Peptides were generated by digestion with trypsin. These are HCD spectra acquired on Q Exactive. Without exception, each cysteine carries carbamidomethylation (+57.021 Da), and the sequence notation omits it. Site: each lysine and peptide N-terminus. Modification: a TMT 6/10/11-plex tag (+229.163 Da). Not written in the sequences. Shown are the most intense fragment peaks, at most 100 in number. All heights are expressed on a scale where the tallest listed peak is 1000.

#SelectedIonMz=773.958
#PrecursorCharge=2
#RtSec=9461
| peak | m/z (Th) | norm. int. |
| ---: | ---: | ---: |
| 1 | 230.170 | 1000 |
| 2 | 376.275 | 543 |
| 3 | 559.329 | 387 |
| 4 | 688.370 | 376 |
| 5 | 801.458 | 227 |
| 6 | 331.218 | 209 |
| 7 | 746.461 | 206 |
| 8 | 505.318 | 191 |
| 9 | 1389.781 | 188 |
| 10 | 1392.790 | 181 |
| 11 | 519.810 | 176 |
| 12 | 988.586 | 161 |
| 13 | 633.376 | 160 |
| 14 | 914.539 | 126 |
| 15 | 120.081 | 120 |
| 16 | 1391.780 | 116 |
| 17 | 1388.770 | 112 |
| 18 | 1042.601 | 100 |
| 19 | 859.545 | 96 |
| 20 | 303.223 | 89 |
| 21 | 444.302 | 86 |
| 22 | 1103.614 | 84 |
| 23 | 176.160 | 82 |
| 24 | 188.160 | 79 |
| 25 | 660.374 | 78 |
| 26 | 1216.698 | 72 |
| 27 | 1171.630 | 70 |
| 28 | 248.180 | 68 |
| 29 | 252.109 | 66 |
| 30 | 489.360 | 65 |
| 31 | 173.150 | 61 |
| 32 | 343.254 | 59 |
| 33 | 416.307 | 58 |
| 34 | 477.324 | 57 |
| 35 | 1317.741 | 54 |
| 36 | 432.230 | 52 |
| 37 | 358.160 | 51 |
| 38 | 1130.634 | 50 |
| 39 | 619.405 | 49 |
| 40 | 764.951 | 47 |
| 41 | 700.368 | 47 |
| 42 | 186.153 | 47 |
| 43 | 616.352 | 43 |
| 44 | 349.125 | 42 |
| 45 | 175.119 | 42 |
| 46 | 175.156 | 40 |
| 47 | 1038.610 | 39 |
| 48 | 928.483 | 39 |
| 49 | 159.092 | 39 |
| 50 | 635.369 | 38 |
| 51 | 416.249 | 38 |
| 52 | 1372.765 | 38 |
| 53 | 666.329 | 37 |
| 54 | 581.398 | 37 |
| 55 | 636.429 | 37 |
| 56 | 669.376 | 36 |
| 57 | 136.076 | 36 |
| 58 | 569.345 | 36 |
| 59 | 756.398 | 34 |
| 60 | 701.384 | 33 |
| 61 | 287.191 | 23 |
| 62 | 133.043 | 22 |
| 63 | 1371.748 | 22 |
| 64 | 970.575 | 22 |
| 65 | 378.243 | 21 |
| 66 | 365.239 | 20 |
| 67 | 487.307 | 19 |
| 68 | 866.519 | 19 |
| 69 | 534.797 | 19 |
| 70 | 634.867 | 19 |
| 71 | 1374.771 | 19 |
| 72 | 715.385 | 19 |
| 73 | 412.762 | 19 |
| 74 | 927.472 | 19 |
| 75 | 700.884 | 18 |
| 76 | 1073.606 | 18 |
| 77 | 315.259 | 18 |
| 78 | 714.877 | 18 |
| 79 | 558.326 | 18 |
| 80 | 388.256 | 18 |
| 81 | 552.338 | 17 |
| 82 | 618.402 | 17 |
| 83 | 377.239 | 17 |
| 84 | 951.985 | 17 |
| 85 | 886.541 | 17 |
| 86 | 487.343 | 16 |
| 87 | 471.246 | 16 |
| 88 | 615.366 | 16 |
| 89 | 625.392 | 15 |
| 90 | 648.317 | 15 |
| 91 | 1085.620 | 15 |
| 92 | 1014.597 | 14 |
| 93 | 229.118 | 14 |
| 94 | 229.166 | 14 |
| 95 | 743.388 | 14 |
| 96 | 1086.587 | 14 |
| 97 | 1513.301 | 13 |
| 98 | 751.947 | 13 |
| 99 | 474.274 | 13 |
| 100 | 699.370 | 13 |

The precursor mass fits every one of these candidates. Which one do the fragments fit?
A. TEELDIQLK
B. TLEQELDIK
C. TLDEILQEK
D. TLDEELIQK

TLDEILQEK, choice C.

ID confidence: almost certain, 99%
Peak annotations: 229.12 (LD internal); 230.17 (cleaved tag); 303.22 (a1); 331.22 (b1); 358.16 (LDE internal); 376.28 (y1); 416.31 (a2); 444.30 (b2); 471.25 (LDEI internal); 487.31 (y2-H2O); 505.32 (y2); 559.33 (b3); 615.37 (y3-H2O); 616.35 (y3-NH3); 633.38 (y3); 660.37 (a4); 688.37 (b4); 746.46 (y4); 764.95 (p-H2O++); 801.46 (b5); 859.55 (y5); 886.54 (a6); 914.54 (b6); 970.58 (y6-H2O); 988.59 (y6); 1014.60 (a7); 1042.60 (b7); 1086.59 (y7-NH3); 1103.61 (y7); 1171.63 (b8); 1216.70 (y8)